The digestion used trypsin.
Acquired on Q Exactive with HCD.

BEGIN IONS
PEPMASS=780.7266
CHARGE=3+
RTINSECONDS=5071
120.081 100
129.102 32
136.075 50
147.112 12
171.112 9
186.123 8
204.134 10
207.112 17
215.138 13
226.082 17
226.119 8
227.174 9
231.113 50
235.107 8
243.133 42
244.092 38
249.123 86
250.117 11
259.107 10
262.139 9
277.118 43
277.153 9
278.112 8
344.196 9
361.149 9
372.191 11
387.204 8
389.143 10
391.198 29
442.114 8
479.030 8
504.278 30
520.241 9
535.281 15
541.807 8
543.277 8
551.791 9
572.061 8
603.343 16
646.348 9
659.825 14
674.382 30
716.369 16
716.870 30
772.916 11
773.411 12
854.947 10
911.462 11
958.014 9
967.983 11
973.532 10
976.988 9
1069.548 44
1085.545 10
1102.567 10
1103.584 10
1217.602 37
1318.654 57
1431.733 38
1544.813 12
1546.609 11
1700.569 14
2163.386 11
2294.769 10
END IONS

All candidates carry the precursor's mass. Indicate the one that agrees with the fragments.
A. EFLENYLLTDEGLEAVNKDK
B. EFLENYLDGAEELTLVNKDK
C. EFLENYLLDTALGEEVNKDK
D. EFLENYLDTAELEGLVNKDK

Final answer: A, EFLENYLLTDEGLEAVNKDK. The b and y ion matches total 17 for A, 10 for B, 14 for C and 10 for D.

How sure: 99%
Fragment ions:
m/z 120.081: imm. F
m/z 129.102: y_1-H2O+
m/z 136.075: imm. Y
m/z 147.112: y_1+
m/z 171.112: GL internal
m/z 215.138: LT internal
m/z 226.082: EN-H2O internal
m/z 227.174: LL internal
m/z 243.133: LE internal
m/z 244.092: EN internal
m/z 249.123: a_2+
m/z 250.117: NY-CO internal
m/z 259.107: b_2-H2O+
m/z 262.139: y_2+
m/z 277.118: b_2+
m/z 277.153: YL internal
m/z 278.112: NY internal
m/z 372.191: b_3-H2O+
m/z 391.198: NYL internal
m/z 504.278: y_4+
m/z 520.241: LENY internal
m/z 543.277: y_10-NH3++
m/z 551.791: y_10++
m/z 603.343: y_5+
m/z 659.825: y_12++
m/z 674.382: y_6+
m/z 716.369: y_13++
m/z 772.916: y_14++
m/z 773.411: y_14++ M+1
m/z 911.462: y_16++
m/z 973.532: y_9+
m/z 1085.545: y_10-NH3+
m/z 1102.567: y_10+
m/z 1217.602: y_11+
m/z 1318.654: y_12+
m/z 1431.733: y_13+
m/z 1544.813: y_14+